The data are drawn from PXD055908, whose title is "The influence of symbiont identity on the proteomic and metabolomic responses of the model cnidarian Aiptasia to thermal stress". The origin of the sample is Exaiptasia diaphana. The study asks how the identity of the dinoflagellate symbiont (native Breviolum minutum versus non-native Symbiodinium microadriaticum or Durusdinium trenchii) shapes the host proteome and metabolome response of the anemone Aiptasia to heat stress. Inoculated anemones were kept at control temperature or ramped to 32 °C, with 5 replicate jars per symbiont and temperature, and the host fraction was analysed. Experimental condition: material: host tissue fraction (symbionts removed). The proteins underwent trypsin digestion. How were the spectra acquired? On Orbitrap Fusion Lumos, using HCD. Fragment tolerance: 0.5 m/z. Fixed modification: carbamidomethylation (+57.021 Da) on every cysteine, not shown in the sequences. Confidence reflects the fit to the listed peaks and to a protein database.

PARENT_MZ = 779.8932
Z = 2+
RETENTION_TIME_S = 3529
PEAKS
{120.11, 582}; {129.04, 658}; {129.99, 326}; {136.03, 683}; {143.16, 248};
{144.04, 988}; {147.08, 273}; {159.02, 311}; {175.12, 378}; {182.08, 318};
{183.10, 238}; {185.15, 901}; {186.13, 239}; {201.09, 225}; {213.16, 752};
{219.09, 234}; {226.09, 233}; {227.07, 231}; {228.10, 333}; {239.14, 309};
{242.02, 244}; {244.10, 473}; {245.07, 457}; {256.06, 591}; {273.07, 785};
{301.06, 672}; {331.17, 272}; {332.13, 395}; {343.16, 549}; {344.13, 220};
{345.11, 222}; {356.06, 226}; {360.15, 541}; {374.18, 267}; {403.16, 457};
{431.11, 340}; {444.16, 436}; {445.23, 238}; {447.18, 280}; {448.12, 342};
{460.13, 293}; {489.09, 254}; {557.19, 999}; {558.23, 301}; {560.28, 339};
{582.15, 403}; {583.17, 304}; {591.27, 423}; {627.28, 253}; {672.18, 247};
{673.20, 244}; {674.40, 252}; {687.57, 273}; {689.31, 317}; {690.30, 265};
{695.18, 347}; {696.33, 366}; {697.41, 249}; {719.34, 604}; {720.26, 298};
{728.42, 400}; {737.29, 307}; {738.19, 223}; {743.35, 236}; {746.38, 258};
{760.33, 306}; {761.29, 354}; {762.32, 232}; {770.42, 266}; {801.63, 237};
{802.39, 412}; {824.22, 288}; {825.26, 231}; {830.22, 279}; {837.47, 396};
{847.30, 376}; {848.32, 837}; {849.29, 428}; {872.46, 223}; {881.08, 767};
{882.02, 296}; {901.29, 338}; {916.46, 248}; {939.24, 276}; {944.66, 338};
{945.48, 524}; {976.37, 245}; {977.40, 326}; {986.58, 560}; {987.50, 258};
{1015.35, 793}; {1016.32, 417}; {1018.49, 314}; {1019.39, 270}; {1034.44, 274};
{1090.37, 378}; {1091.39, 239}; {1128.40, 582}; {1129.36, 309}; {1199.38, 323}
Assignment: VIFALNDNDPESPK 99%
Modifications: none; Chemical formula: C69H107N17O24; Precursor mass error: +2.8 ppm; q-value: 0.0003; Protein match: DOMON domain-containing protein (A0A913YV30); Species: Exaiptasia diaphana
Annotation:
120.11,imm. F
129.04,y1-H2O
147.08,y1
185.15,a2
213.16,b2
226.09,y2-H2O
244.10,y2
331.17,y3
332.13,a3
360.15,b3
431.11,b4
460.13,y4
557.19,y5
558.23,y5 isotope
672.18,y6
901.29,y8
1015.35,y9
1016.32,y9 isotope
1128.40,y10
1129.36,y10 isotope
1199.38,y11